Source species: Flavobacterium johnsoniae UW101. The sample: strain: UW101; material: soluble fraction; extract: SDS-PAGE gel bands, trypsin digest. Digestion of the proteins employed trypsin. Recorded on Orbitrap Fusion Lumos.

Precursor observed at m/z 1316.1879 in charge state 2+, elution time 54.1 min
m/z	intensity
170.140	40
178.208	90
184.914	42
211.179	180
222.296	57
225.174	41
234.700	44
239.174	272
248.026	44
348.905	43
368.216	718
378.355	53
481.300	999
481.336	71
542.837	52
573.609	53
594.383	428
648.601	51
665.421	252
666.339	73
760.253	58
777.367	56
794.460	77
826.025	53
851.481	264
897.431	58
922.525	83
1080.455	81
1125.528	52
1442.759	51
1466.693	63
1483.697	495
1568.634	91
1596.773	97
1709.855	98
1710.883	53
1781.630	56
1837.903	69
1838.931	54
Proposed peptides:
#1 (+26)-VLELLAEGALLPNFTQTEFDKEK (confidence 0.90)
Calculated monoisotopic mass: 2630.3843 Da | Precursor error: -8.8 ppm | Bonds covered: 12 of 22 | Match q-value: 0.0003 | From protein: Peptidase subfamily M16B-like protein (Fjoh_1543, A5FJP3) | Protein positions: 129-151 | Residues the ladder does not order: V1-L2, P12-F14, T15-E18, F19-K23
Labelled peaks: 666.339 [y5], 1125.528 [y9], 1483.697 [y12], 1596.773 [y13], 1709.855 [y14], 1837.903 [y16], 239.174 [b2], 368.216 [b3], 481.300 [b4], 594.383 [b5], 665.421 [b6], 794.460 [b7], 851.481 [b8], 922.525 [b9], 777.367 [y6-H2O], 1466.693 [y12-NH3], 211.179 [a2]